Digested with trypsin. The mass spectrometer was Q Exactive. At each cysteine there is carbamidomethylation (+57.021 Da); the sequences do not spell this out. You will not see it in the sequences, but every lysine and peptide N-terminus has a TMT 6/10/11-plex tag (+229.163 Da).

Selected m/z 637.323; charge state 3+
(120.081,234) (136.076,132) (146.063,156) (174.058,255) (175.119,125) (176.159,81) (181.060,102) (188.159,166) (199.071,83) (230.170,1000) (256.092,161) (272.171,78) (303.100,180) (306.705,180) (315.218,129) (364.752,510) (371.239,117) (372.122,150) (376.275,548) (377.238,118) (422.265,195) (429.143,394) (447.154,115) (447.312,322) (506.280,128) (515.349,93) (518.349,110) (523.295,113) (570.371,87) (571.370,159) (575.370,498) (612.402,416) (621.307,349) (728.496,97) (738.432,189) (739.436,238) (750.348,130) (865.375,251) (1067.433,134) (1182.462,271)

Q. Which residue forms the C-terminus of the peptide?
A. K, that is, lysine.

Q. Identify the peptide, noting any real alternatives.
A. FEDEDSDDVPRK
Confidence: 99%

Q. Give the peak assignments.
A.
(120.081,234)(F immonium) (136.076,132)(?) (146.063,156)(?) (174.058,255)(?) (175.119,125)(?) (176.159,81)(?) (181.060,102)(?) (188.159,166)(?) (199.071,83)(?) (230.170,1000)(intact tag) (256.092,161)(?) (272.171,78)(?) (303.100,180)(?) (306.705,180)(y3-NH3 2+) (315.218,129)(y3 2+) (364.752,510)(y4 2+) (371.239,117)(?) (372.122,150)(?) (376.275,548)(y1) (377.238,118)(b1) (422.265,195)(y5 2+) (429.143,394)(?) (447.154,115)(?) (447.312,322)(?) (506.280,128)(b2) (515.349,93)(y2-NH3) (518.349,110)(?) (523.295,113)(y7 2+) (570.371,87)(?) (571.370,159)(?) (575.370,498)(?) (612.402,416)(y3-NH3) (621.307,349)(b3) (728.496,97)(y4) (738.432,189)(?) (739.436,238)(?) (750.348,130)(b4) (865.375,251)(b5) (1067.433,134)(b7) (1182.462,271)(b8)

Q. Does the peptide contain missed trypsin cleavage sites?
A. missed=1; after R11.

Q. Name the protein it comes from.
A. RNA-binding protein 25 (RBM25, P49756), residues 698 to 709.

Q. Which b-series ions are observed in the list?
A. b1, b2, b3, b4, b5, b7 and b8.

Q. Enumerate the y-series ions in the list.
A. y1, y3, y4, y5 and y7.